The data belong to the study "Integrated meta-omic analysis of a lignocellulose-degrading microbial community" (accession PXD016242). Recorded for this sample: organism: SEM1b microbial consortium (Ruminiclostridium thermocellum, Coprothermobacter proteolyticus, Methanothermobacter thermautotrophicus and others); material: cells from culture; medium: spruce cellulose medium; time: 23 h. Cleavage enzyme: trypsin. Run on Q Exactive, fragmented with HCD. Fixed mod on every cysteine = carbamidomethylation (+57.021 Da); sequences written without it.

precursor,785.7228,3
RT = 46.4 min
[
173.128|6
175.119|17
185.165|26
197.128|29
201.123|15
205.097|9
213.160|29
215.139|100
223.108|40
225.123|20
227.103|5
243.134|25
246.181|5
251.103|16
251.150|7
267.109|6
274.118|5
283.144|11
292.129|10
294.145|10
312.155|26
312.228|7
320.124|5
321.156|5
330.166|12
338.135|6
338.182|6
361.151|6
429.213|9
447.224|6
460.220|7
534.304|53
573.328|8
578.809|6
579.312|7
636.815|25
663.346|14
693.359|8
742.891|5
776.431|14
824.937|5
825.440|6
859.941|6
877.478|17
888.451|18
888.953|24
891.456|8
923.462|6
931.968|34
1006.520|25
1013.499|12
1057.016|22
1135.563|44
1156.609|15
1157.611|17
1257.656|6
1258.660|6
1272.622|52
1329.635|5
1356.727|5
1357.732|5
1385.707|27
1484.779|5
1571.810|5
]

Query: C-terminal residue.
Arginine, symbol R.

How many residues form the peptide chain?
A total of 20 residues.

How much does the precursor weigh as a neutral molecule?
Multiplying (m/z − 1.00728) by 3 gives a neutral mass of 2354.147 Da.

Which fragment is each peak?
175.119 [y1 +R] | 338.182 [y2 +Y] | 534.304 [y4 +PV] | 663.346 [y5 +E] | 776.431 [y6 +L] | 877.478 [y7 +T] | 1006.520 [y8 +E] | 1135.563 [y9 +E] | 1272.622 [y10 +H] | 636.815 [y10^2] | 1385.707 [y11 +L] | 693.359 [y11^2] | 1484.779 [y12 +V] | 742.891 [y12^2] | 1571.810 [y13 +S] | 859.941 [y14^2 +F] | 888.451 [y15^2 +G] | 931.968 [y16^2 +S] | 1013.499 [y17^2 +Y] | 1057.016 [y18^2 +S] | 243.134 [b2 +EL] | 330.166 [b3 +S] | 321.156 [y2-17] | 923.462 [y16-17^2] | 225.123 [b2-18] | 312.155 [b3-18] | 215.139 [a2] | 173.128 [int LS-28] | 185.165 [int VL-28] | 197.128 [int PV] | 201.123 [int LS] | 205.097 [int GF] | 213.160 [int VL] | 223.108 [int SY-28] | 227.103 [int EP] | 251.103 [int SY] | 251.150 [int LH] | 267.109 [int HE] | 274.118 [int SGF-18] | 292.129 [int SGF] | 320.124 [int SYS-18] | 338.135 [int SYS] | 888.953 [y15^2+i]

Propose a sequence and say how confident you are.
ELSYSGFSVLHEETLEPVYR
How sure: 0.99

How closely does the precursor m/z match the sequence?
Error in ppm: +1.5 (calculated m/z 785.7216).

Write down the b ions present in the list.
b2 and b3.

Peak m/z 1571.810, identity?
m/z 1571.810 is assigned as y13, that is, the last 13 residues (SVLHEETLEPVYR), charge 1+.

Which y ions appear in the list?
y1, y2, y4, y5, y6, y7, y8, y9, y10, y11, y12, y13, y14, y15, y16, y17 and y18.